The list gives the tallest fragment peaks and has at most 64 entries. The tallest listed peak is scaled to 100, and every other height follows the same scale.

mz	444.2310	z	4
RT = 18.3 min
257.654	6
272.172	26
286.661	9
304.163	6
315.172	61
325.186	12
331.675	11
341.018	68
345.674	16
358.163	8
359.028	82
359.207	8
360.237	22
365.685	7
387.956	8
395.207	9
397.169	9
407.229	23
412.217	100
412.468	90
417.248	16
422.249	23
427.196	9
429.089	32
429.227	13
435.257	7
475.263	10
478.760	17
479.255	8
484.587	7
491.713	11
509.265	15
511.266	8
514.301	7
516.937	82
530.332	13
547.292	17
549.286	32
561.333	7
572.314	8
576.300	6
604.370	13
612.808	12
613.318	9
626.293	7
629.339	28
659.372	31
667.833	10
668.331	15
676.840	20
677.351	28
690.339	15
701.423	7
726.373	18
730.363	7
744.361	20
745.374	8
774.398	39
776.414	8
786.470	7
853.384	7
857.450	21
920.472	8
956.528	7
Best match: AGPPVQMHVLDGPDKGR
Chance of being right: 0.99
Theoretical neutral mass: 1772.8992 Da
Intensity explained: 51%
Ions assigned: y3 (360.237), y4 (475.263), y5 (572.314), y5++ (286.661), y6 (629.339), y6++ (315.172), y7 (744.361), y8 (857.450), y8++ (429.227), y9 (956.528), y9++ (478.760), y10++ (547.292), y11++ (612.808), y12++ (676.840), y13++ (726.373), y13+++ (484.587), y14+++ (516.937), y14++++ (387.956), y15+++ (549.286), y15++++ (412.217), y12-H2O++ (667.833), y12-NH3++ (668.331), int. PVQ (325.186), int. PPVQMH (690.339), y15++++ M+1 (412.468)

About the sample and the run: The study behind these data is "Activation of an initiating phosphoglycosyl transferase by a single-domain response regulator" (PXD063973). The sample was obtained from Myxococcus xanthus DK 1622. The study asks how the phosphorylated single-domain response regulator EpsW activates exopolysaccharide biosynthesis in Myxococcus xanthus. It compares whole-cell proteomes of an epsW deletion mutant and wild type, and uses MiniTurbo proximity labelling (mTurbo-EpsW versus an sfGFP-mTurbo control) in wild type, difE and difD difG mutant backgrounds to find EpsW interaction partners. The sample: strain: DK1622 background; material: cells. enzyme=trypsin. Mass spectrometer Orbitrap Exploris 480, fragmentation HCD.